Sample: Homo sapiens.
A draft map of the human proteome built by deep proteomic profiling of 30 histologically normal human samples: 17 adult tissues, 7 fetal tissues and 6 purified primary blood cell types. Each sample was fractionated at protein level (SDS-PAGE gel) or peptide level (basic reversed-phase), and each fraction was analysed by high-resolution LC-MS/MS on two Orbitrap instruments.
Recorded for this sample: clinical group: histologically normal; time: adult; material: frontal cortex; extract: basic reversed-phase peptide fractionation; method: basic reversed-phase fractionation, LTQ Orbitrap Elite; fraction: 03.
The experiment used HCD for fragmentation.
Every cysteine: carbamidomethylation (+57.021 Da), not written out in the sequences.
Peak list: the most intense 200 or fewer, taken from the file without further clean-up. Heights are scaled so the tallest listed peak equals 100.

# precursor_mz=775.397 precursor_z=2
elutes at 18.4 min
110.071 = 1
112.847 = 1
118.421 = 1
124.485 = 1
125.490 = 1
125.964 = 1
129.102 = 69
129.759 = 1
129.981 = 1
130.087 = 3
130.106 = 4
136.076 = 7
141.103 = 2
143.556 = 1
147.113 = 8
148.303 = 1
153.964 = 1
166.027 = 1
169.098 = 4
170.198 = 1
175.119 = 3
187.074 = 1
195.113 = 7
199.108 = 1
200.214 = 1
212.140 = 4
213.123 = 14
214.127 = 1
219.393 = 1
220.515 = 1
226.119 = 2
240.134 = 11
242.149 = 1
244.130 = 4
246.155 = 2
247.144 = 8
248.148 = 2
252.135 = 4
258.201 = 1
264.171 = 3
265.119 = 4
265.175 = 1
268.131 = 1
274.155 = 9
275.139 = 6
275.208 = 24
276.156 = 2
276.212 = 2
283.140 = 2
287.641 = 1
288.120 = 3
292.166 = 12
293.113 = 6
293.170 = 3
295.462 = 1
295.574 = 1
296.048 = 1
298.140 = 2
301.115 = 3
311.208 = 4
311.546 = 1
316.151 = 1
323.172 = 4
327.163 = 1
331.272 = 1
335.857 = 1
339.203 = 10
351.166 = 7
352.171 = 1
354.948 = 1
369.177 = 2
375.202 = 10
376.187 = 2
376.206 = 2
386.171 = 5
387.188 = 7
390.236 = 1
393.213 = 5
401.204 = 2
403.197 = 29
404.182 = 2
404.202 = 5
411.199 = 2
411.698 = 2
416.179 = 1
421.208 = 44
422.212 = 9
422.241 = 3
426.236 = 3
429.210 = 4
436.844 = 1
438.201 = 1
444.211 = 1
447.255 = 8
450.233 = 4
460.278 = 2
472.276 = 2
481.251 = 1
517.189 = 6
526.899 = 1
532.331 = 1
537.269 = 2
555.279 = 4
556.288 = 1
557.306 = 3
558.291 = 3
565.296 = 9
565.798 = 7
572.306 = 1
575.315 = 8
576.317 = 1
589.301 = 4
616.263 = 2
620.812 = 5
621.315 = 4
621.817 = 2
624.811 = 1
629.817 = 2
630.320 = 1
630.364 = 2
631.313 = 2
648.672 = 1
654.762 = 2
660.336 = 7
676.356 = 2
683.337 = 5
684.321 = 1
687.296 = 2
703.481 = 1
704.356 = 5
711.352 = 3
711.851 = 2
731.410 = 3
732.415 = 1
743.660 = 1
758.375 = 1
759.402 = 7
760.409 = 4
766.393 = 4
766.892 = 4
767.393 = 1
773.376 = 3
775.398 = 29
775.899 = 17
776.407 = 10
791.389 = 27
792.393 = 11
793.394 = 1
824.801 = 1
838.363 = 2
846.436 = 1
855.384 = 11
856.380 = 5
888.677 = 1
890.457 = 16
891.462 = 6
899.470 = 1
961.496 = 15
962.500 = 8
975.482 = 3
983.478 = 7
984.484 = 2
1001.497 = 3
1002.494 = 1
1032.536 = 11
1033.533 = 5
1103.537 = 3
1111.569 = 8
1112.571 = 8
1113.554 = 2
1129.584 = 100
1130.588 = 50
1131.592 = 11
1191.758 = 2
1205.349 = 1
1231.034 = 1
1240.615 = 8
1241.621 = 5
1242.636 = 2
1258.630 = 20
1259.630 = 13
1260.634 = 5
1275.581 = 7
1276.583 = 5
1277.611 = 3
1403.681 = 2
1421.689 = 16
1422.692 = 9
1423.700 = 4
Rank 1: KYEPAAVSEQGDKK (99%)
Mods: none
Intensity explained: 79%
Cleavages seen: 13 of 13
Protein's organism: Homo sapiens
Residues the ladder does not order: none
Assignments:
m/z 147.113: y1
m/z 275.208: y2
m/z 390.236: y3
m/z 447.255: y4
m/z 575.315: y5
m/z 704.356: y6
m/z 791.389: y7
m/z 890.457: y8
m/z 961.496: y9
m/z 481.251: y9(2+)
m/z 1032.536: y10
m/z 1129.584: y11
m/z 565.296: y11(2+)
m/z 1258.630: y12
m/z 629.817: y12(2+)
m/z 1421.689: y13
m/z 711.352: y13(2+)
m/z 292.166: b2
m/z 421.208: b3
m/z 589.301: b5
m/z 660.336: b6
m/z 759.402: b7
m/z 846.436: b8
m/z 975.482: b9
m/z 1103.537: b10
m/z 1275.581: b12
m/z 1403.681: b13
m/z 129.102: y1-H2O
m/z 130.087: y1-NH3
m/z 557.306: y5-H2O
m/z 558.291: y5-NH3
m/z 773.376: y7-H2O
m/z 1111.569: y11-H2O
m/z 1240.615: y12-H2O
m/z 620.812: y12-H2O(2+)
m/z 274.155: b2-H2O
m/z 275.139: b2-NH3
m/z 403.197: b3-H2O
m/z 404.182: b3-NH3
m/z 264.171: a2
m/z 393.213: a3
m/z 731.410: a7
m/z 766.393: parent-H2O(2+)
m/z 775.398: parent(2+)
m/z 141.103: int. PA-CO
m/z 169.098: int. PA
m/z 240.134: int. PAA
m/z 242.149: int. AAV
m/z 244.130: int. DK
m/z 265.119: int. YE-CO
m/z 293.113: int. YE
m/z 298.140: int. EPA
m/z 301.115: int. QGD
m/z 316.151: int. VSE
m/z 339.203: int. PAAV
m/z 369.177: int. EPAA
m/z 387.188: int. AVSE
m/z 426.236: int. PAAVS
m/z 429.210: int. QGDK
m/z 444.211: int. VSEQ
m/z 555.279: int. PAAVSE
m/z 136.076: imm(Y)
m/z 265.175: a2 M+1
m/z 276.212: y2 M+1
m/z 293.170: b2 M+1
m/z 404.202: b3-H2O M+1
m/z 422.212: b3 M+1
m/z 565.798: y11(2+) M+1
m/z 576.317: y5 M+1
m/z 621.315: y12-H2O(2+) M+1
m/z 621.817: y12-H2O(2+) M+2
m/z 630.320: y12(2+) M+1
m/z 711.851: y13(2+) M+1
m/z 732.415: a7 M+1
m/z 760.409: b7 M+1
m/z 766.892: parent-H2O(2+) M+1
m/z 767.393: parent-H2O(2+) M+2
m/z 775.899: parent(2+) M+1
m/z 776.407: parent(2+) M+2
m/z 792.393: y7 M+1
m/z 793.394: y7 M+2
m/z 891.462: y8 M+1
m/z 962.500: y9 M+1
m/z 1033.533: y10 M+1
m/z 1112.571: y11-H2O M+1
m/z 1130.588: y11 M+1
m/z 1131.592: y11 M+2
m/z 1241.621: y12-H2O M+1
m/z 1259.630: y12 M+1
m/z 1260.634: y12 M+2
m/z 1276.583: b12 M+1
m/z 1422.692: y13 M+1
m/z 1423.700: y13 M+2